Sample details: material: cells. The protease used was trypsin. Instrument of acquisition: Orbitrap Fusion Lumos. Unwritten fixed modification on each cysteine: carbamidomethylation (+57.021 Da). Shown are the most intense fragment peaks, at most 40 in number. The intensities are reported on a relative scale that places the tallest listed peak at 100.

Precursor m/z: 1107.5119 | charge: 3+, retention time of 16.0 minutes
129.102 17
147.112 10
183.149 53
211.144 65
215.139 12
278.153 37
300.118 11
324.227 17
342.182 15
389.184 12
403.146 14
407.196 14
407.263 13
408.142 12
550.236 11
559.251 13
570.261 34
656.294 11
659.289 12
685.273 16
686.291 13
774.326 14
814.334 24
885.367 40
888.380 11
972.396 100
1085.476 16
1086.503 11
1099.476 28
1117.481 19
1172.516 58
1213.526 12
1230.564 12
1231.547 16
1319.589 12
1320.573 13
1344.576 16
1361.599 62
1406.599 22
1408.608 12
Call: SKDEAQDNGATIMPIITESFSLSAEDYEMK
Assignment confidence: firm, 99%
Alternatives: nothing close
PTMs: none | Formula: C141H222N34O54S2 | Calculated mass: 3319.5112 Da | Error: +0.8 ppm | Bonds covered: 18 of 29 | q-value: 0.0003
Fragment annotation: 147.112 = y_1, 278.153 = y_2, 407.196 = y_3, 570.261 = y_4, 685.273 = y_5, 814.334 = y_6, 885.367 = y_7, 972.396 = y_8, 1085.476 = y_9, 1172.516 = y_10, 1319.589 = y_11, 1406.599 = y_12, 659.289 = b_6, 774.326 = b_7, 888.380 = b_8, 1117.481 = b_11, 559.251 = b_11++, 1230.564 = b_12, 1361.599 = b_13, 129.102 = y_1-H2O, 389.184 = y_3-H2O, 1099.476 = b_11-H2O, 550.236 = b_11-H2O++, 1213.526 = b_12-NH3, 1344.576 = b_13-NH3, 183.149 = int(PI-CO), 211.144 = int(PI), 215.139 = int(TI), 324.227 = int(PII), 342.182 = int(IMP), 403.146 = int(SAED), 408.142 = int(EDY)